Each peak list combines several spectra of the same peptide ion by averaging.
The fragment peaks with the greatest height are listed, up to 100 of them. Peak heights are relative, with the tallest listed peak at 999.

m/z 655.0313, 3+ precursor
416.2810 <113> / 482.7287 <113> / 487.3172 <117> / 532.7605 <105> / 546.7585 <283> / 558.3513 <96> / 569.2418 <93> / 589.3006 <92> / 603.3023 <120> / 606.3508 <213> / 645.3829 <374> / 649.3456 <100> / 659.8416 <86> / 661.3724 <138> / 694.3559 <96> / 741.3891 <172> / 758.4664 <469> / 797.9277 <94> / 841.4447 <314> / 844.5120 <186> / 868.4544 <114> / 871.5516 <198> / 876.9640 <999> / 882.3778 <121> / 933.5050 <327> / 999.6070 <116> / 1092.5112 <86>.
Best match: PIASIC(cam)HGQQILSAAGVLK [99%]
Mods: carbamidomethylation on C6; Molecular formula: C86H147N25O25S; Calculated monoisotopic mass: 1962.0721 Da; Intensity explained: 85%; Bond coverage: 13 of 18
Assignments: 876.96 is y17(2+) | 758.47 is y8 | 645.38 is y7 | 933.51 is y18(2+) | 841.44 is y16(2+) | 546.76 is b10(2+) | 871.55 is y9 | 741.39 is y14(2+) | 661.37 is y13(2+) | 603.30 is b11(2+) | 487.32 is y5 | 999.61 is y10 | 868.45 is y17-17(2+) | 416.28 is y4 | 482.73 is b9(2+) | 649.35 is prec-17(3+) | 694.36 is b13-18(2+) | 558.35 is y6 | 797.93 is y15(2+) | 659.84 is b12(2+) | 1092.51 is b10

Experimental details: The sample analysed here came from Zea mays. Fragmentation was carried out by CID.